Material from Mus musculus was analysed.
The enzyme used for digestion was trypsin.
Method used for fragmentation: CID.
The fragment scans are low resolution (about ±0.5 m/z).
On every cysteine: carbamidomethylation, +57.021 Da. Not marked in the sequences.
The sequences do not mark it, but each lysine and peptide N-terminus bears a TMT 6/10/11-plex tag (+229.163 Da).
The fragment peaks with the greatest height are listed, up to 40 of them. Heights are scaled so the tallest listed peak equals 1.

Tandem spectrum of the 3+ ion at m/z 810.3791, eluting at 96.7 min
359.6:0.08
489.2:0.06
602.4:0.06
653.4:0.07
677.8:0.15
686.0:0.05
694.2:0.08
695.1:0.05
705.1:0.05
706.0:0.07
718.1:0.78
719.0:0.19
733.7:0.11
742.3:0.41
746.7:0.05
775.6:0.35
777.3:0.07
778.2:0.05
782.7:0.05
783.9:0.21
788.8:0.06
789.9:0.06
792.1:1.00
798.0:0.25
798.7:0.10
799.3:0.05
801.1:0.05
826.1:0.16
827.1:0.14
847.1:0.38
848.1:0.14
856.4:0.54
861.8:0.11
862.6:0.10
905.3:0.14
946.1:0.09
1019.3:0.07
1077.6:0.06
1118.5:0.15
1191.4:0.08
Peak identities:
m/z 718.1: y7
m/z 359.6: y7 2+
m/z 847.1: y8 +E
m/z 946.1: y9 +V
m/z 905.3: b6
m/z 1019.3: b7 +N
m/z 1191.4: b9 +GD
m/z 677.8: b10 2+ +Y
m/z 742.3: b11 2+ +E
m/z 792.1: b12 2+ +V
m/z 856.4: b13 2+ +E
m/z 782.7: b12-H2O 2+
m/z 733.7: b11-H2O 2+ or b11-NH3 2+
m/z 719.0: y7 M+1
m/z 848.1: y8 M+1
Best match: ATLNYLNGDYEVEPGCGGDR [90%]
Modifications: only the fixed ones | Calculated monoisotopic mass: 2428.1168 Da | Error: -0.5 ppm | Matched intensity: 63% | Cleavages seen: 7 of 19 | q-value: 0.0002 | Protein match: Adenylate cyclase type 5 (Adcy5, P84309) | Species: Mus musculus | Precursor neutral mass: 2428.115 Da